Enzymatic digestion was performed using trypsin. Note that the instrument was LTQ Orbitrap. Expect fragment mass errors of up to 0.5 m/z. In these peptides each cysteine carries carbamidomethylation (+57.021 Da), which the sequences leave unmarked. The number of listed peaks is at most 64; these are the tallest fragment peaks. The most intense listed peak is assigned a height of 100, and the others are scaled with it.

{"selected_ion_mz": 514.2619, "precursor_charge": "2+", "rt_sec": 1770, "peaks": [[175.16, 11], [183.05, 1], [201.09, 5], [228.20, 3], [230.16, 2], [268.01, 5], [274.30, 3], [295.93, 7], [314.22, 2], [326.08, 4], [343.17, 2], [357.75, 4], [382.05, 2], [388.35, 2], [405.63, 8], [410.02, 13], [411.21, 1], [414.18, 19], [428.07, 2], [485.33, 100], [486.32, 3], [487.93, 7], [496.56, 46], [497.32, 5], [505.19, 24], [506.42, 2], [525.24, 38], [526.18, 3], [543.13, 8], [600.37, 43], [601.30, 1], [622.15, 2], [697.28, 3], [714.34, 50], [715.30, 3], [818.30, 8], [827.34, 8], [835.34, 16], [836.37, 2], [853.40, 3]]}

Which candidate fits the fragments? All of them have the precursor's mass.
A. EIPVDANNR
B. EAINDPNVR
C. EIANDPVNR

B (EAINDPNVR).

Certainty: 99%
Annotation: 485.33 y4, 714.34 y6, 600.37 y5, 525.24 b5-H2O, 505.19 prec-H2O++, 414.18 y7++, 835.34 b8-H2O, 175.16 y1, 827.34 y7, 543.13 b5, 201.09 b2, 357.75 y6++, 853.40 b8, 697.28 y6-NH3, 274.30 y2, 486.32 y4 isotope, 715.30 y6 isotope, 314.22 b3, 388.35 y3, 183.05 b2-H2O, 601.30 y5 isotope